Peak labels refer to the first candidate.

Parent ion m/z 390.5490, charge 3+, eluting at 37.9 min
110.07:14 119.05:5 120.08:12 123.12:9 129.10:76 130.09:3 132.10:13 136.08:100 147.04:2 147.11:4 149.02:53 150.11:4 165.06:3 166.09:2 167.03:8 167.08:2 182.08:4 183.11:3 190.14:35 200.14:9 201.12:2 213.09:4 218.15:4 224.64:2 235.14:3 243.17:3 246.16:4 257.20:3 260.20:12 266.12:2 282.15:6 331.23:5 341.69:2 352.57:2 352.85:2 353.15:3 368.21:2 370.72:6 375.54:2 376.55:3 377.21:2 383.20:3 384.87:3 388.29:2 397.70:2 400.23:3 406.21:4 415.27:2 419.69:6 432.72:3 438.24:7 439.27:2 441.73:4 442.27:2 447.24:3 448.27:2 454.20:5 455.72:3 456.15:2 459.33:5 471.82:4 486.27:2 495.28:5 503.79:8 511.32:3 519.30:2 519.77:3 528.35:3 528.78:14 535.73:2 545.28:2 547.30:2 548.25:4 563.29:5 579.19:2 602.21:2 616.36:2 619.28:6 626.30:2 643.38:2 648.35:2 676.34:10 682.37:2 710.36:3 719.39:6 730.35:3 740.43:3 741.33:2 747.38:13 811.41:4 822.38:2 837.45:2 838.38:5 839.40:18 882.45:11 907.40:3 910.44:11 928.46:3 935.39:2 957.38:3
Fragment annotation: 120.08 imm. F, 132.10 y1, 136.08 imm. Y, 224.64 b3++, 243.17 y2-NH3, 260.20 y2, 282.15 b4++, 331.23 y3, 384.87 parent-NH3+++, 400.23 int KRD, 442.27 y4-H2O, 448.27 b3, 455.72 b7++, 495.28 y8-NH3++, 503.79 y8++, 519.77 b8++, 545.28 b4-H2O, 547.30 int KRDF, 548.25 int RDFE, 563.29 b4, 682.37 a5, 710.36 b5, 811.41 a6, 822.38 b6-NH3, 839.40 b6, 882.45 a7, 910.44 b7
Plausible peptides:
  YKRDFEAKL - high, 99%
PTMs: none
Elemental formula: C54H84N14O15
Theoretical neutral mass: 1168.6241 Da
Intensity explained: 36%
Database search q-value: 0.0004
Protein: E3 ubiquitin-protein ligase HECW2 (HECW2, Q9P2P5)
Residues: 1189-1197
Taxon: Homo sapiens
Neutral mass: 1168.625 Da
Residues whose order the peaks leave open: K2-R3

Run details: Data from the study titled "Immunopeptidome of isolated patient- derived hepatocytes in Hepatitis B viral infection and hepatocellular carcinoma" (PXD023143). The sample is from Homo sapiens. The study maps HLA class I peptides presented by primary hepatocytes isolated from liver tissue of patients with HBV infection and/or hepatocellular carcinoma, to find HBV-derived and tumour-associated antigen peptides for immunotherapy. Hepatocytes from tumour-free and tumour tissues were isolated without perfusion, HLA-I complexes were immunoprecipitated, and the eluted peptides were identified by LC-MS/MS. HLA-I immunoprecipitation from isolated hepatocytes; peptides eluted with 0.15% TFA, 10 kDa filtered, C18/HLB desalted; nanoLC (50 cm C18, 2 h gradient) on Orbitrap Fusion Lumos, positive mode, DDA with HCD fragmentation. The peptides were not produced by a protease digestion step. Instrument: Orbitrap Fusion Lumos; fragmentation: HCD.